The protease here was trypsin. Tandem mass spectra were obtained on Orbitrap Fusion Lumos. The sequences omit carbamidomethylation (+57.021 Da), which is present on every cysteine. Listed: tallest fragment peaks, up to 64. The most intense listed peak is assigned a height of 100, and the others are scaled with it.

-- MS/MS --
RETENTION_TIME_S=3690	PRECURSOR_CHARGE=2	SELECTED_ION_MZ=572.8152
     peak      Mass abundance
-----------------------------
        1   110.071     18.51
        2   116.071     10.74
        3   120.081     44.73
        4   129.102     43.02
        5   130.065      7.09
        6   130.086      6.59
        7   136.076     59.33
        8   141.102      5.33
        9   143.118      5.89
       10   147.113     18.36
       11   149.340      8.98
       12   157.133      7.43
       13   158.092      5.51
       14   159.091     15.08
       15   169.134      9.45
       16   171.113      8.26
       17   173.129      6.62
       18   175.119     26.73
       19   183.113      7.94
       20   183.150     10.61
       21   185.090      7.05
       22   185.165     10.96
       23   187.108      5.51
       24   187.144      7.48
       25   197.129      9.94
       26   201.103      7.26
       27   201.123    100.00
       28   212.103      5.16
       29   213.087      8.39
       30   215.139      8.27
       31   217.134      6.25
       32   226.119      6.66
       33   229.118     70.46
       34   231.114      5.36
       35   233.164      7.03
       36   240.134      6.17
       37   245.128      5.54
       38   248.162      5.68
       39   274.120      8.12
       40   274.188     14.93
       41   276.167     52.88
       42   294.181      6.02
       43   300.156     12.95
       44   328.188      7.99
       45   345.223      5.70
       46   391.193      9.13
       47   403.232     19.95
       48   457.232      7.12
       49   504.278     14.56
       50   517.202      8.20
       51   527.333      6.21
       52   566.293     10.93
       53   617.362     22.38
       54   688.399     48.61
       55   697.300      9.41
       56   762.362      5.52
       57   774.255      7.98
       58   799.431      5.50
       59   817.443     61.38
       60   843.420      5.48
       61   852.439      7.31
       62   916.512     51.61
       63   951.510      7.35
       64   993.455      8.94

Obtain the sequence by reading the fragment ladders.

Precursor m/z 572.8152 at 2+ works out to 1143.616 Da neutral mass.

The y ions, taken from the C-terminus, build up from water plus a proton (19.018):
y1 175.119: +156.101 = R
y2 276.167: +101.048 = T
y3 391.193: +115.026 = D
y4 504.278: +113.085 = L/I
y5 617.362: +113.084 = L/I
y6 688.399: +71.037 = A
y7 817.443: +129.044 = E
y8 916.512: +99.069 = V
MH+ minus the last y ion: 228.11 = tentatively D + L/I, or E + V, or M + P, order unknown

Series: b; read from: N-terminus; start: a proton (1.007):
b2 229.118: +228.111 = tentatively D + L/I, or E + V, or M + P, order unknown
b3 328.188: +99.070 = V
b4 457.232: +129.044 = E

That gives <gap 228.111>VEALLDTR; these steps do not settle the rest. I and L are not distinguished.

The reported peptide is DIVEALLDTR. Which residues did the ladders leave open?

- DI: calculated 228.111, observed 228.111
Whole peptide: calculated 1143.614 Da, measured 1143.616.

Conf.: 99%
Fragment ions:
175.119  y1 +R
276.167  y2 +T
391.193  y3 +D
504.278  y4 +L
617.362  y5 +L
688.399  y6 +A
817.443  y7 +E
916.512  y8 +V
229.118  b2 +DI
328.188  b3 +V
457.232  b4 +E
158.092  y1-NH3
799.431  y7-H2O
201.123  a2
300.156  int VEA